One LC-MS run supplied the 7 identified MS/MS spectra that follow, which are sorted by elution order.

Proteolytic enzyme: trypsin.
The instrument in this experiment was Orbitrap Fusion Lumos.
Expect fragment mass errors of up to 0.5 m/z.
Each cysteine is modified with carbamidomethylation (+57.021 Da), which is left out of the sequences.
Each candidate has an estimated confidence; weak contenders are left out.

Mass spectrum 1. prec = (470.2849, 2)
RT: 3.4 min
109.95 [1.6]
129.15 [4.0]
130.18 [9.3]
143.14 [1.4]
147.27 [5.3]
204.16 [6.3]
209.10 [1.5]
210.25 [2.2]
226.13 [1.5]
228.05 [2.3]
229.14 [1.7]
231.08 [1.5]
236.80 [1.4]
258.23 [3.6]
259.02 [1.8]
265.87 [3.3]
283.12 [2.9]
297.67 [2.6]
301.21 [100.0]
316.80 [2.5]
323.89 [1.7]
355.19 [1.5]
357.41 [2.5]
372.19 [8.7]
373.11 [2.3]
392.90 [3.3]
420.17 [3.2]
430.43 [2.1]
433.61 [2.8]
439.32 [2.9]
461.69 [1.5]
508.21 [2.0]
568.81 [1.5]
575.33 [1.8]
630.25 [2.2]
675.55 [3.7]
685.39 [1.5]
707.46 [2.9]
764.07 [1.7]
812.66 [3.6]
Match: TAAGKPLPGK
P(correct): 90%
Calculated monoisotopic mass: 938.5549 Da
Matched peaks: y1-H2O at 129.15 | y1-NH3 at 130.18 | y1 at 147.27 | y2 at 204.16 | y3 or b4 at 301.21

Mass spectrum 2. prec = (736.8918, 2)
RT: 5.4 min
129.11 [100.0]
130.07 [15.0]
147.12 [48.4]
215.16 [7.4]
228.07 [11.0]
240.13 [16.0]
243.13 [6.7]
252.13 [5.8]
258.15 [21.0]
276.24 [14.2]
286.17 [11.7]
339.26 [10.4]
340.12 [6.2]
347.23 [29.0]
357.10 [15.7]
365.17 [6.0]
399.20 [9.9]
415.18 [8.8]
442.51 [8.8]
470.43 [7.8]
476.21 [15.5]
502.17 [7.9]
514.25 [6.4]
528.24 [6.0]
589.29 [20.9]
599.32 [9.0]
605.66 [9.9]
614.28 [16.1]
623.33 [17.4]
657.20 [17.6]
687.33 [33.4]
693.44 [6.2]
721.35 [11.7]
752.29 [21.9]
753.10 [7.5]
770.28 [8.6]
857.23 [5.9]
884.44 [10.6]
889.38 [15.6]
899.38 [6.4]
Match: VKELNHYLEAEK
P(correct): 99%
Calculated monoisotopic mass: 1471.7671 Da
Matched peaks: y1-H2O at 129.11 | y1 at 147.12 | b2 at 228.07 | y2-H2O at 258.15 | y2 at 276.24 | b3-H2O at 339.26 | y3 at 347.23 | b3 at 357.10 | b4 at 470.43 | y4 at 476.21 | y8++ at 502.17 | y5 at 589.29 | b10++ at 599.32 | y10-H2O++ at 614.28 | y10++ at 623.33 | y11++ at 687.33 | a6 at 693.44 | b6 at 721.35 | y6 at 752.29 | y6 iso1 at 753.10 | b7 at 884.44 | y7 at 889.38

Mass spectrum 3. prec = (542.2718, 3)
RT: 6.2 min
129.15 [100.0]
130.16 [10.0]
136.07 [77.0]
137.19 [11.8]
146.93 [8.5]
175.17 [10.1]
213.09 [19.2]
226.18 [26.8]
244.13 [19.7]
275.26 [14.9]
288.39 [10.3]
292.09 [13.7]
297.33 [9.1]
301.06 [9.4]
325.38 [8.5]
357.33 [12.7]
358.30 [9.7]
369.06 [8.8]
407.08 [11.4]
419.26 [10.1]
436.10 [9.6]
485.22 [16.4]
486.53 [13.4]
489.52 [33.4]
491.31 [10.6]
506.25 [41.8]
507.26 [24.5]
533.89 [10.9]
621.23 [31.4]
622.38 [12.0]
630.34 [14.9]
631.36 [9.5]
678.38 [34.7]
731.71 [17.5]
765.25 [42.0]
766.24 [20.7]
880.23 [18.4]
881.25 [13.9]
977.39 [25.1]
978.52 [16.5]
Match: YKDKLPDSGDSMLR
P(correct): 99%
Calculated monoisotopic mass: 1623.7927 Da
Matched peaks: imm. Y at 136.07 | y1 at 175.17 | b2 at 292.09 | b3 at 407.08 | y3 at 419.26 | y9++ at 489.52 | y4 at 506.25 | y5 at 621.23 | y5 iso1 at 622.38 | b5-H2O at 630.34 | y6 at 678.38 | y13++ at 731.71 | y7 at 765.25 | y7 iso1 at 766.24 | y8 at 880.23 | y9 at 977.39 | y9 iso1 at 978.52

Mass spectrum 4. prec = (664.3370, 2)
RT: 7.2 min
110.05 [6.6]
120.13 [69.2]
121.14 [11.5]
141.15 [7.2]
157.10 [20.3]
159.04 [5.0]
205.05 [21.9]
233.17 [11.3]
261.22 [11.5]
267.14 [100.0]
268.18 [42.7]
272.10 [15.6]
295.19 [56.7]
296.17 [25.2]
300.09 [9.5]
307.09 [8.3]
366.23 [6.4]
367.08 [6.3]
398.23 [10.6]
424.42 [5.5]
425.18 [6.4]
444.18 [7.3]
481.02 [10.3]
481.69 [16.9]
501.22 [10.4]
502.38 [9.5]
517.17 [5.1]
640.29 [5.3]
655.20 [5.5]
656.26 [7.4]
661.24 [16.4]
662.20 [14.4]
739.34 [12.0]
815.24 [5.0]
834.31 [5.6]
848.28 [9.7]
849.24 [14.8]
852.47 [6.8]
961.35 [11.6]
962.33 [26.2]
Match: TMENLVELHNK
P(correct): 90%
Calculated monoisotopic mass: 1326.6602 Da
Matched peaks: imm. H at 110.05 | a2 at 205.05 | b2 at 233.17 | y2 at 261.22 | y3 at 398.23 | y5 at 640.29 | y6 at 739.34 | y7 at 852.47

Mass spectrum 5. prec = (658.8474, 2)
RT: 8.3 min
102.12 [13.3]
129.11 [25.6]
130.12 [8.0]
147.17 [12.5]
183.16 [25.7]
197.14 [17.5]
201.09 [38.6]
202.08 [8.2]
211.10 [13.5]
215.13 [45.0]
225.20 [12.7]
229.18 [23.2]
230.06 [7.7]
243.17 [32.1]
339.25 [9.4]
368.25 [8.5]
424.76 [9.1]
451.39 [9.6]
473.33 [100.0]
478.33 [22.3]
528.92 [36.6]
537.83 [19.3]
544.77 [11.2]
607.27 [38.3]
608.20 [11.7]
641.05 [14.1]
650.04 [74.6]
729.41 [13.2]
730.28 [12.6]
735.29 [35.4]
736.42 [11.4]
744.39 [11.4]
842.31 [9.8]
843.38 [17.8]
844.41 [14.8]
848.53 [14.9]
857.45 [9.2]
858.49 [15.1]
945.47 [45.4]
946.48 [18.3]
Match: ELEPLKEMTAR
P(correct): 99%
Calculated monoisotopic mass: 1315.6806 Da
Matched peaks: a1 at 102.12 | a2 at 215.13 | b2-H2O at 225.20 | y2-NH3 at 229.18 | b2 at 243.17 | y6++ at 368.25 | y7++ at 424.76 | b4-H2O at 451.39 | y8++ at 473.33 | y4 at 478.33 | y9-H2O++ at 528.92 | y9++ at 537.83 | y5 at 607.27 | y5 iso1 at 608.20 | parent-H2O++ at 650.04 | y6 at 735.29 | y6 iso1 at 736.42 | y7 at 848.53 | y8 at 945.47 | y8 iso1 at 946.48

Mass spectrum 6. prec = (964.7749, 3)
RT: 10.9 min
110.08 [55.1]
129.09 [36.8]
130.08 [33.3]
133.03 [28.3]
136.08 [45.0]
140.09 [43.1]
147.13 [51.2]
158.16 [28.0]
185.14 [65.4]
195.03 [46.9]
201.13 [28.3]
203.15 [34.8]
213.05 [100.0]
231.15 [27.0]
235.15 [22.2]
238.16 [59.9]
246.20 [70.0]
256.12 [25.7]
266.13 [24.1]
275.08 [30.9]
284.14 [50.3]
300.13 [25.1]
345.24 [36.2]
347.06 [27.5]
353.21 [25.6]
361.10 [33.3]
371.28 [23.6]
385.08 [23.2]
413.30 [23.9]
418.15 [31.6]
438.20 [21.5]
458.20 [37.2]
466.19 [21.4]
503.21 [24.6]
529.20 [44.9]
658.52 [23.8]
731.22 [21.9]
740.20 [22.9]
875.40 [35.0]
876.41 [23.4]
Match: ETASNCNGSLAHPSDLYAEGCEALVVK
P(correct): 90%
Calculated monoisotopic mass: 2891.3066 Da
Matched peaks: imm. H at 110.08 | y1-H2O at 129.09 | imm. Y at 136.08 | y1 at 147.13 | a2 at 203.15 | b2-H2O at 213.05 | b2 at 231.15 | y2 at 246.20 | b3-H2O at 284.14 | y3 at 345.24 | b4-H2O at 371.28 | y8++ at 438.20 | y4 at 458.20 | b5 at 503.21 | y5 at 529.20 | y6 at 658.52 | y8 at 875.40 | y8 iso1 at 876.41

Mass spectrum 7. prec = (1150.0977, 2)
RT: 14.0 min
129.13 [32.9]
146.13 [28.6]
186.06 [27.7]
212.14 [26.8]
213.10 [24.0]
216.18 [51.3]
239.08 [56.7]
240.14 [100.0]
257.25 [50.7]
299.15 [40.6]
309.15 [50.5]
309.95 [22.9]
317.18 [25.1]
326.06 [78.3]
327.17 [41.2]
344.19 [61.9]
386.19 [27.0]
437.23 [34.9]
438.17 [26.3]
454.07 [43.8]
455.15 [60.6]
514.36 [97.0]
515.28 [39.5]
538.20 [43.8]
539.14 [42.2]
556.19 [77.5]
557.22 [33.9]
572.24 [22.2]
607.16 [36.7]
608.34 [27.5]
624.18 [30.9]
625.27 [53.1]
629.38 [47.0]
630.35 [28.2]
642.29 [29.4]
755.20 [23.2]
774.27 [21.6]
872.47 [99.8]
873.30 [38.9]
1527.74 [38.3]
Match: QQSQTSIGQVIQEGGEDRLIL
P(correct): 90%
Calculated monoisotopic mass: 2298.1816 Da
Matched peaks: b2-H2O at 239.08 | b2-NH3 at 240.14 | b2 at 257.25 | b3-H2O at 326.06 | b3 at 344.19 | b4-NH3 at 455.15 | y4 at 514.36 | y4 iso1 at 515.28 | b5-NH3 at 556.19 | b5-NH3 iso1 at 557.22 | y5 at 629.38 | b6-H2O at 642.29 | y14-H2O++ or b7-H2O at 755.20 | y8 at 872.47 | y8 iso1 at 873.30